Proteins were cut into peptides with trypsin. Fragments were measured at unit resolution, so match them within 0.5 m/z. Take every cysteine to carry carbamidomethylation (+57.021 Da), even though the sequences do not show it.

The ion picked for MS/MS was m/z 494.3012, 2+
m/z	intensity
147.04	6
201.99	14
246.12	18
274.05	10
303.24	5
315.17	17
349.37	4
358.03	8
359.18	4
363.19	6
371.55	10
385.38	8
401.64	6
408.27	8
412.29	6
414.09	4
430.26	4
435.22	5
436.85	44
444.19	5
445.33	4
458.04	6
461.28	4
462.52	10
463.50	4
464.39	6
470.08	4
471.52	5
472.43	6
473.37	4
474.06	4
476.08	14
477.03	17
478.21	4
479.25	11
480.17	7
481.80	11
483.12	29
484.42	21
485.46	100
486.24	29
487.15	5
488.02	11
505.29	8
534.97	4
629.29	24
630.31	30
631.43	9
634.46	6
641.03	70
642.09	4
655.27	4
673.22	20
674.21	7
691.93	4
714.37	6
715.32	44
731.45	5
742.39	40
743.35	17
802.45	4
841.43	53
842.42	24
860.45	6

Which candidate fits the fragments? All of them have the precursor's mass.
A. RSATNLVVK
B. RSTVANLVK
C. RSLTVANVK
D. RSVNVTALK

Answer: B
How many b and y ions match? 8 for A, 10 for B, 8 for C and 2 for D.

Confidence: very likely, 95%
Annotation: 147.04 -> y1 +K; 246.12 -> y2 +V; 444.19 -> b4; 629.29 -> b6 +AN; 315.17 -> b6 2+; 742.39 -> b7 +L; 841.43 -> b8 +V; 485.46 -> precursor-H2O 2+; 743.35 -> b7 13C; 842.42 -> b8 13C